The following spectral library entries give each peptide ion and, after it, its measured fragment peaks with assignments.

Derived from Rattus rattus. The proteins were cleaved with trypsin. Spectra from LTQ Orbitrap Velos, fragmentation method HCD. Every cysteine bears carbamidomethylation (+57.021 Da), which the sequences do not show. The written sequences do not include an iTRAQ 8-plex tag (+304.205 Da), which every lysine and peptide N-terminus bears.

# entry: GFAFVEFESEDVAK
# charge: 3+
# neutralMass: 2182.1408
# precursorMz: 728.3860
102.055   1841 [imm(E)]
106.169   537
139.087   339
141.094   609
143.101   700
145.108   733
147.109   629
149.117   355
171.077   374
187.108   699
189.087   784 [int ES-CO]
199.072   1162 [int ES-H2O]
201.184   2493
203.184   1290
205.190   765
217.082   1667 [int ES]
219.194   2382
221.194   1272
223.201   644
227.066   338 [int ED-H2O]
229.118   1106 [int VE]
231.113   1080
245.077   757 [int ED]
249.123   1571 [int EF-CO]
259.108   862 [int EF-H2O]
277.119   2584 [int EF]
304.169   513
305.210   771 [tag ion]
314.099   503 [int SED-H2O]
328.112   435
332.109   2280 [int SED]
346.141   840 [int FES-H2O]
362.231   1289 [b1]
364.151   431 [int FES]
364.206   994
376.187   482 [int FVE]
388.150   355
413.741   1475
425.130   397
443.141   496
445.120   681
451.315   6446 [y1]
461.152   359 [int ESED]
475.182   343
478.262   729
481.305   924 [a2]
509.299   2674 [b2]
521.352   478
522.352   10000 [y2]
552.343   649 [a3]
580.337   6461 [b3]
608.221   338
621.421   2233 [y3]
699.411   1521
726.401   448
736.448   2457 [y4]
798.479   747 [a5]
826.474   5144 [b5]
865.491   655 [y5]
927.524   481 [a6]
952.524   1163 [y6]
954.524   456
955.516   8002 [b6]
1102.588   863 [b7]
Conf.: high, 99%

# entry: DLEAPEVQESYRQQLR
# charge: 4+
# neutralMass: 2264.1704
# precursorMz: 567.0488
101.071   254 [imm(Q)]
102.055   1849 [imm(E)]
112.087   241 [imm(R-NH3)]
136.076   289 [imm(Y)]
141.102   410
145.108   326
147.109   284
153.109   353
158.092   323 [y1-NH3]
175.119   2150 [y1]
183.113   265
199.108   2365 [int PE-CO]
201.123   652 [int EV-CO]
201.184   433
203.183   309
211.107   269 [int EV-H2O]
219.194   570
227.102   3455 [int PE]
228.134   414 [int VQ]
229.119   226 [int EV]
243.134   351 [int LE]
258.109   226 [int QE]
288.203   277 [y2]
298.139   245 [int EAP]
305.210   295 [tag ion]
322.236   285
326.171   893 [int PEV]
416.261   320 [y3]
419.234   445
420.236   10000 [b1]
429.086   225
445.120   1096
451.316   592
454.229   292 [int PEVQ]
475.761   1141 [y7++]
505.326   1004 [a2]
505.930   224
511.600   596 [y12+++]
511.932   726 [y12+++ isotope]
533.320   4956 [b2]
540.284   731 [y8++]
544.319   718 [y4]
587.295   280
595.801   564 [y9-NH3++]
604.313   2062 [y9++]
634.367   1135 [a3]
653.847   4919 [y10++]
662.362   7661 [b3]
683.394   428 [y5-NH3]
705.407   394 [a4]
709.361   1143 [y11-H2O++]
718.367   4219 [y11++]
733.399   2080 [b4]
749.378   228
758.384   762 [y12-NH3++]
766.893   8564 [y12++]
802.412   1443 [y13++]
846.458   419 [y6-NH3]
867.433   287
933.489   1116 [y7-NH3]
1019.522   245
1062.532   987 [y8-NH3]
1173.559   314
1190.586   475 [y9-NH3]
Conf.: high, 99%